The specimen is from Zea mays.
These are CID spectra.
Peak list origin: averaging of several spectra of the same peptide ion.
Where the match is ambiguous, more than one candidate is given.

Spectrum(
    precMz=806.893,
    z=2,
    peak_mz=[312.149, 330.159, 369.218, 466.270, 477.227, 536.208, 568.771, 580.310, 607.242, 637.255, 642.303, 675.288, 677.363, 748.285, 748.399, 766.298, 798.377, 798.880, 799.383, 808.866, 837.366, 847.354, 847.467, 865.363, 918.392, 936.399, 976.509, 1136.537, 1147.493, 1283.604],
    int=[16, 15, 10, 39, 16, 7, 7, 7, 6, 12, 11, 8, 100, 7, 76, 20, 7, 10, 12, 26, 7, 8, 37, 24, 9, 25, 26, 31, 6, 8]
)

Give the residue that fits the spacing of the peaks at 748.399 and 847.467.
Spacing 99.068 -> valine (V), residue mass 99.068.

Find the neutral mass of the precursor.
Evaluating 2 × (m/z − 1.00728) gives 1611.771 Da.

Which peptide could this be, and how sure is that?
DTLFC(cam)EVAPNPPPR, confident, 99%

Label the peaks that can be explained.
312.149: b3-18
330.159: b3
369.218: y3
466.270: y4
477.227: b4
536.208: internal-FC(cam)EV
568.771: y10^2
580.310: y5
637.255: b5
642.303: y11^2
677.363: y6
748.285: b6-18
748.399: y7
766.298: b6
837.366: a7
847.354: b7-18
847.467: y8
865.363: b7
918.392: b8-18
936.399: b8
976.509: y9
1136.537: y10
1147.493: b10
1283.604: y11

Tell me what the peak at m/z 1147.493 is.
m/z 1147.493 is b10: the first 10 residues (DTLFCEVAPN), charge 1+.

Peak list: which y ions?
y3, y4, y5, y6, y7, y8, y9, y10 and y11.

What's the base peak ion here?
That peak, m/z 677.363, is y6: the last 6 residues (PNPPPR), charge 1+.